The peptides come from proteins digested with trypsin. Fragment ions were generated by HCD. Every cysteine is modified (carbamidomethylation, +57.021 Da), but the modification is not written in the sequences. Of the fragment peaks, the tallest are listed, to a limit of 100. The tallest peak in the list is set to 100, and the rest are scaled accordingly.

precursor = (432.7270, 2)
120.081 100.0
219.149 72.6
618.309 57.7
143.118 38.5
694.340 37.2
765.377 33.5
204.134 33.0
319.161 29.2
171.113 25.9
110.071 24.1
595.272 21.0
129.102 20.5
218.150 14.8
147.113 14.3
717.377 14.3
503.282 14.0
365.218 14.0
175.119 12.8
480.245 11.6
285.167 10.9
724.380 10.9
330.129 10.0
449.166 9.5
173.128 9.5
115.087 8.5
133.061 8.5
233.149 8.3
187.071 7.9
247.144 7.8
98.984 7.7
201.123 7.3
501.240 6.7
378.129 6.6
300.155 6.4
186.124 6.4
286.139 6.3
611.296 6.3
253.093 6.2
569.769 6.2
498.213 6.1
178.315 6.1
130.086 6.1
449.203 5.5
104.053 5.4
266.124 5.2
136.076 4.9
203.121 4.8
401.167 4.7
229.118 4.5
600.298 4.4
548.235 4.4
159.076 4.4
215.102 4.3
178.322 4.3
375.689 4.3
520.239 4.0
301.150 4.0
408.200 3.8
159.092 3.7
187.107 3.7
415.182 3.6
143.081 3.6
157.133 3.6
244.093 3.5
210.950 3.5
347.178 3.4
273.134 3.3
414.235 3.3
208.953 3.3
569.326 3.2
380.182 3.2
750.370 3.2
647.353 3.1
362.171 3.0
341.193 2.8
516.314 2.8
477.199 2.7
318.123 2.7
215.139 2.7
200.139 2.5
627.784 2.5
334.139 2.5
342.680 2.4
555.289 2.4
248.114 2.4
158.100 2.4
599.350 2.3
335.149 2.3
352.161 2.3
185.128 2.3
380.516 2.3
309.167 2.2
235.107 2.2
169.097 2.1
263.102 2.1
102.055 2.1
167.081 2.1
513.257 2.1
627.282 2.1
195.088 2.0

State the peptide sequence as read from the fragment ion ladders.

With m/z 432.7270 and charge 2+, the precursor has a neutral mass of 863.439 Da.

Reading from the C-terminal end, the y series starts at water plus a proton (19.018):
y1 147.113: +128.095 = K
y2 218.150: +71.037 = A
y3 365.218: +147.068 = F
y4 480.245: +115.027 = D
y5 595.272: +115.027 = D
y6 694.340: +99.068 = V
y7 765.377: +71.037 = A
Final y -> MH+: 99.07 = V

Match = VAVDDFAK, mass (calc.) = 863.439 Da.

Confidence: almost certain
Marked peaks: {"y1": 147.113, "y2": 218.150, "y3": 365.218, "y4": 480.245, "y5": 595.272, "y6": 694.340, "y7": 765.377, "b2": 171.113, "y1-H2O": 129.102, "y1-NH3": 130.086, "y2-H2O": 200.139, "y2-NH3": 201.123, "a2": 143.118, "internal AVD": 286.139, "internal VDD": 330.129, "internal DFA": 334.139, "internal DDF": 378.129, "internal AVDD": 401.167, "internal DDFA": 449.166, "internal VDDF": 477.199, "immonium F": 120.081}
Probably co-isolated: AAGAHYLLYCR/3 at m/z 432.22, with b2 143.081, y1 175.119, y2 335.149, b5 408.200, y3 498.213, y4 611.296, y5 724.380